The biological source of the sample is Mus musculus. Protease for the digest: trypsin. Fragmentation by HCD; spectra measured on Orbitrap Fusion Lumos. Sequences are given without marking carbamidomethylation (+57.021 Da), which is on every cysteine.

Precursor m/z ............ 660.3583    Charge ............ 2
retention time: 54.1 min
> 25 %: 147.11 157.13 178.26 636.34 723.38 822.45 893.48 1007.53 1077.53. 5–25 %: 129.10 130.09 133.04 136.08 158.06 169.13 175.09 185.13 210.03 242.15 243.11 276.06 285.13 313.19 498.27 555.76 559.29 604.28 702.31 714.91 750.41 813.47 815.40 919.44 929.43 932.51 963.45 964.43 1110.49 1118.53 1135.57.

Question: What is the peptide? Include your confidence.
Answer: ALQNAVSTFVNR (0.99)

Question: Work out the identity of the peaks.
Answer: 636.34 = y5, 723.38 = y6, 822.45 = y7, 893.48 = y8, 1007.53 = y9, 1135.57 = y10, 185.13 = b2, 313.19 = b3, 498.27 = b5, 559.29 = y10-H2O++, 157.13 = a2, 242.15 = internal LQ, 243.11 = internal QN

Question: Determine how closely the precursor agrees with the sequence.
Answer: The m/z should be 660.3570 in theory, so the error is +2.0 ppm.

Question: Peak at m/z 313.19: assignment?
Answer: m/z 313.19, ion b3, the first 3 residues (ALQ), charge 1+.